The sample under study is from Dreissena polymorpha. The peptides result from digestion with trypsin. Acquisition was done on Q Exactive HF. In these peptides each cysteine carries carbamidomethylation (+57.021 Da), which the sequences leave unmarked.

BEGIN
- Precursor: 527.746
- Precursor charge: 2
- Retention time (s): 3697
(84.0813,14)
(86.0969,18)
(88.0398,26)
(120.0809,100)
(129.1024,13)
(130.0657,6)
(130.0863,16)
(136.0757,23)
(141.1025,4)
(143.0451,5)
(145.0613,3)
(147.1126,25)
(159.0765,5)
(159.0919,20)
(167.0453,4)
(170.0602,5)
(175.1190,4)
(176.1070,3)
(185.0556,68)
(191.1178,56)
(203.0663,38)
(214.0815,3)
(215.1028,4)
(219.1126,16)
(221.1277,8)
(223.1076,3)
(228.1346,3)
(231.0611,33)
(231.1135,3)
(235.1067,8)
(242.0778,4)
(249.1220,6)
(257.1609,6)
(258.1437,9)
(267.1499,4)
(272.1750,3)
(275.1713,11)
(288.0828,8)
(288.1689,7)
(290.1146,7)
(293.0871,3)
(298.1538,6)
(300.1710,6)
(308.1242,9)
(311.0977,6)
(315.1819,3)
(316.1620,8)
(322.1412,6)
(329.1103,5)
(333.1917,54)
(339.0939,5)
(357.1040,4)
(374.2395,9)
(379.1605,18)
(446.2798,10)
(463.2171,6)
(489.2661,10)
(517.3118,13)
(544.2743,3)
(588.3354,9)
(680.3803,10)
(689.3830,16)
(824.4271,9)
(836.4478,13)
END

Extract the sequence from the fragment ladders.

Precursor record: m/z 527.746 | charge 2+ | neutral mass 1053.477 Da.

The y ladder begins at 19.018 (water plus a proton) and is read from the C-terminus:
y1 147.1126: +128.0948 = K
y2 333.1917: +186.0791 = W
y3 446.2798: +113.0881 = L/I
y4 517.3118: +71.0320 = A
y5 680.3803: +163.0685 = Y
y7 824.4271: +144.0468 = perhaps G + S (order unknown)
Between the last y ion and the whole peptide (MH+): 230.06 = perhaps D + D

b-ion ladder, read starting at the N-terminus, from a single proton (1.007):
b2 231.0611: +230.0538 = perhaps D + D
b3 288.0828: +57.0217 = G

From b 288.0828, y 680.3803 and the neutral mass: 87.03 = S

So far the sequence reads <230.0538>GSYALWK, with masses in place of the unread parts. Any L could be I.

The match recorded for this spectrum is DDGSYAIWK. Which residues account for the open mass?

DD weighs 230.054, for the gap of 230.0538.
The whole peptide comes to 1053.477 Da, against 1053.477 measured.

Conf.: near certain, 99%
Interpreted peaks: y2 = 333.1917, a2 = 203.0663, b2 = 231.0611, a1 = 88.0398, y1 = 147.1126, Y immonium = 136.0757, W immonium = 159.0919, L/I immonium = 86.0969, internal GSYA = 379.1605, y1-NH3 = 130.0863, K-NH3 immonium = 84.0813, y1-H2O = 129.1024, y4 = 517.3118, y3 = 446.2798, y5 = 680.3803, y7 = 824.4271, internal GSY = 308.1242, b3 = 288.0828, y2-NH3 = 316.1620, internal GSY-H2O = 290.1146, internal SYA = 322.1412, b4-H2O = 357.1040, y2-H2O = 315.1819